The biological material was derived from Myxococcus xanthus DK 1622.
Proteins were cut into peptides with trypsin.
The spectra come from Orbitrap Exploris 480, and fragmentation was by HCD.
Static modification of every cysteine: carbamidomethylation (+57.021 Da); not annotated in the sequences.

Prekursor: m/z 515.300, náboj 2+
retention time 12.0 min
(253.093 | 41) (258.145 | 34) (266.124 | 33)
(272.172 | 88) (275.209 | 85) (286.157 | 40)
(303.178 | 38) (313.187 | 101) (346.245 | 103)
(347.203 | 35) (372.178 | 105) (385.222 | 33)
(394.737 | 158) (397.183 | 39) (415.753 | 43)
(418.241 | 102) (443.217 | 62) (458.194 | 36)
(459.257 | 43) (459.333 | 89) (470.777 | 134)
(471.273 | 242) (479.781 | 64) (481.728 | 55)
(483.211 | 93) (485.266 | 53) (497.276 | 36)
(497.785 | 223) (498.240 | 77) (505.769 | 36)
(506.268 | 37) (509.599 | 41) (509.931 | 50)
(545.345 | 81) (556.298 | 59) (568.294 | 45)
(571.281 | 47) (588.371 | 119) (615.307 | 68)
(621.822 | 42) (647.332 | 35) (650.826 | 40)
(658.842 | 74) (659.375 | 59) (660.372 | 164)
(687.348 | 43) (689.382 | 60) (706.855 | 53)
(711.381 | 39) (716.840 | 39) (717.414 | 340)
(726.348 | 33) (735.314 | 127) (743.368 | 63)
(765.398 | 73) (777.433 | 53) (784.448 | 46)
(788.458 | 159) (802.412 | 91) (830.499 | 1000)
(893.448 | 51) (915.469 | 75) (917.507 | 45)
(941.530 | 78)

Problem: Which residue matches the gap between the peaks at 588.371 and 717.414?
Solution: Gap of 129.043 observed, consistent with residue mass 129.043 for glutamate (E).

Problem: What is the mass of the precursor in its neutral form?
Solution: By the relation M = (m/z − 1.00728) × 2, M is 1028.585 Da.

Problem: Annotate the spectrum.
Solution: {"y2": 275.21, "b3": 313.19, "y3": 346.25, "int. LEE": 372.18, "y7++": 415.75, "int. EEIA": 443.22, "y4": 459.33, "y8-H2O++": 470.78, "y8-NH3++": 471.27, "y8++": 479.78, "y5": 588.37, "y6": 717.41, "y7": 830.50, "y8-NH3": 941.53}

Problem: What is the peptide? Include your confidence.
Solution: AQLEEIAKK
Reliability: 99%
Looks chimeric with: LEKDGVLTR, 2+, precursor 515.80. Ions: y5 545.35, y6 660.37, y7 788.46, y8 917.51